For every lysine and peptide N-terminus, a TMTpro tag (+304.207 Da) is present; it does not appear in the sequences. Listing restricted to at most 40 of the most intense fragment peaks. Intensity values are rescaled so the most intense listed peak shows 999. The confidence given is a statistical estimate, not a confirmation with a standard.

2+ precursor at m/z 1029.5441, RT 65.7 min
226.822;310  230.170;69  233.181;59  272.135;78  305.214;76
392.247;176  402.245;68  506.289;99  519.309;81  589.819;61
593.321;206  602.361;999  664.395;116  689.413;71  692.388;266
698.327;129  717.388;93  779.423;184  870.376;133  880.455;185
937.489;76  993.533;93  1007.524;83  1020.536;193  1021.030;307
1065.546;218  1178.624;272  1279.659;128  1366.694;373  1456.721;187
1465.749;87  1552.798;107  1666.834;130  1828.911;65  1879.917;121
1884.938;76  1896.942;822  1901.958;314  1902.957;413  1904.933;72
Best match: SNSVSTGQIYDTVLNR
ID confidence: very strong
Modified residues: only the fixed ones; Formula: C81[13C]7H145N23[15N]2O31; Calculated monoisotopic mass: 2057.0714 Da; Error: +1.1 ppm; Protein match: CTP synthase (pyrG, Q6MPP0); Position in protein: 87-102; Taxon: Bdellovibrio bacteriovorus; Residues the ladder does not order: T6-G7, T12-V13, L14-R16
Ions assigned:
- 402.245: y3 +LNR
- 602.361: y5 +TV
- 717.388: y6 +D
- 993.533: y8 +IY
- 1279.659: y11 +TGQ
- 1366.694: y12 +S
- 1465.749: y13 +V
- 1552.798: y14 +S
- 1666.834: y15 +N
- 392.247: b1 +S
- 506.289: b2 +N
- 593.321: b3 +S
- 692.388: b4 +V
- 779.423: b5 +S
- 937.489: b7 +TG
- 1065.546: b8 +Q
- 1178.624: b9 +I
- 1456.721: b11 +YD
- 272.135: y2-NH3
- 664.395: a4
- 1020.536: precursor-H2O^2
- 1021.030: precursor-NH3^2
- 305.214: cleaved tag

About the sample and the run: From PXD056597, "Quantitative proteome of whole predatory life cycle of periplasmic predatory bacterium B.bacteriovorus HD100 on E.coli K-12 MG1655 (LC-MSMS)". This one is from Bdellovibrio bacteriovorus HD100. The sample: strain: HD100 and K-12 MG1655; material: cell pellet; genotype: wild type; medium: Ca/HEPES buffer. Proteolysis was carried out with trypsin. Acquisition was done on Orbitrap Fusion Lumos.